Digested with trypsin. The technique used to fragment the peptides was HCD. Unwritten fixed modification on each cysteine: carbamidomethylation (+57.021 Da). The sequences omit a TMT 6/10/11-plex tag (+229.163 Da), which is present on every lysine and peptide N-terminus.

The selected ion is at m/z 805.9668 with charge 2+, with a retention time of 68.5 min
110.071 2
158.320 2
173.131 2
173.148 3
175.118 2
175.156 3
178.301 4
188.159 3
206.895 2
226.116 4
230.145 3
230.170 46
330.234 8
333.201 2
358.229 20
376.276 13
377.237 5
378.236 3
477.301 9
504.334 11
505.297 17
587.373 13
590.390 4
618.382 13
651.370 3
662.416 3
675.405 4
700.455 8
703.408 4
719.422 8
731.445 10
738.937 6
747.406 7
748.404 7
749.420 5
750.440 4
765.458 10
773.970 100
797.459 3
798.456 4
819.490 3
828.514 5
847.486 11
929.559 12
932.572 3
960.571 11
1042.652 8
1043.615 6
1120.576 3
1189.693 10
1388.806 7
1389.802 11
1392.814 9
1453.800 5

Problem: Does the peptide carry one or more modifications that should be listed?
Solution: Yes, modified as follows: oxidation on M7.

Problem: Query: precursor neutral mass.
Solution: 1609.919 Da; that is (m/z − 1.00728) times 2.

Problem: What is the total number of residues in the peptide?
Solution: Peptide length = 9 residues.

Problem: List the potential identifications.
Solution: QFLTQLM[Oxidation]QK (99%)

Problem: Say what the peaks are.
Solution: 230.17 whole tag, 330.23 a(1), 358.23 b(1), 376.28 y(1), 477.30 a(2), 504.33 y(2), 505.30 b(2), 587.37 y(3)-CH4SO, 590.39 a(3), 618.38 b(3), 651.37 y(3), 700.46 y(4)-CH4SO, 719.42 b(4), 773.97 p-CH4SO^2+, 797.46 p-NH3^2+, 819.49 a(5), 828.51 y(5)-CH4SO, 847.49 b(5), 929.56 y(6)-CH4SO, 932.57 a(6), 960.57 b(6), 1042.65 y(7)-CH4SO, 1043.62 b(7)-CH4SO

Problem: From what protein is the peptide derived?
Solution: Splicing factor 3A subunit 1 (SF3A1, Q15459, Homo sapiens), residues 180 to 188; number of other genes with the same peptide: 2.

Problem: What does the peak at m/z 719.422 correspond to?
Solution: That's b(4) at m/z 719.422, in other words the first 4 residues (QFLT), charge 1+.

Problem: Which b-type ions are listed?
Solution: b1, b2, b3, b4, b5 and b6.

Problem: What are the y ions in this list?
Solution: y1, y2 and y3.